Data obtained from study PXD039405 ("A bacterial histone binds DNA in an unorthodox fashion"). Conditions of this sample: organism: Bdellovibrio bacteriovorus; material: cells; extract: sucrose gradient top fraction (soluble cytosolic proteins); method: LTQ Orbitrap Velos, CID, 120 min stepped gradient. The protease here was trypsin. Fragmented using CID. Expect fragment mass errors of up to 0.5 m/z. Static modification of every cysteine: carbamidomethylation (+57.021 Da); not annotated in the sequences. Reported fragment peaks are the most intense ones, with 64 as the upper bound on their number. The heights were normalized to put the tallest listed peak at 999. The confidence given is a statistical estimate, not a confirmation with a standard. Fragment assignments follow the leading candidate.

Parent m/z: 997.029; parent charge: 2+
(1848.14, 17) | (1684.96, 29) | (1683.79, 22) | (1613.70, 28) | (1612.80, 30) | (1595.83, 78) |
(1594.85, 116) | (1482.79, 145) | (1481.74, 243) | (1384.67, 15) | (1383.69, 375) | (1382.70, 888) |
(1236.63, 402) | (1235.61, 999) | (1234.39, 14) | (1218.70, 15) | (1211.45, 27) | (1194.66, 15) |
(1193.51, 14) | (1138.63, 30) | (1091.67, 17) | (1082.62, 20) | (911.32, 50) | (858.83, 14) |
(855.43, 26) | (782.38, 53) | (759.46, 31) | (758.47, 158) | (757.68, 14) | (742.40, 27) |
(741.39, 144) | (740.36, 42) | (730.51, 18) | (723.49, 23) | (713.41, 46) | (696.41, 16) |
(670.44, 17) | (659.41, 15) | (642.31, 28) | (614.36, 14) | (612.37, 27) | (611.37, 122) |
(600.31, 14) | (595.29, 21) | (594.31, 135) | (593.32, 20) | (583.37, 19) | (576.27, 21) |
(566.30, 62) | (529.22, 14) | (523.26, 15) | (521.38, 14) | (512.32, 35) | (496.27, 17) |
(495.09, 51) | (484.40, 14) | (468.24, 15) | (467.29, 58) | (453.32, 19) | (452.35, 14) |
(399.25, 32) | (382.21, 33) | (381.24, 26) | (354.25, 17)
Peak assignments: 782.38: y7, 911.32: y8, 1138.63: y10, 1235.61: y11, 1382.70: y12, 1481.74: y13, 1594.85: y14, 399.25: b5, 512.32: b6, 611.37: b7, 758.47: b8, 855.43: b9, 1082.62: b11, 1612.80: b16, 1683.79: b17, 382.21: b5-NH3, 593.32: b7-H2O, 594.31: b7-NH3, 740.36: b8-H2O, 741.39: b8-NH3, 1194.66: b12-NH3, 595.29: b7-NH3 13C, 612.37: b7 13C, 742.40: b8-NH3 13C, 759.46: b8 13C, 1236.63: y11 13C, 1383.69: y12 13C, 1482.79: y13 13C, 1613.70: b16 13C
Potential peptides:
1. GGANVLVFPNLESSNIAYK (near certain)
Modified residues: none; Monoisotopic mass: 1992.0316 Da; Order not fixed by the main ion series: G1-V5, N10-L11, S13-I16, Y18-K19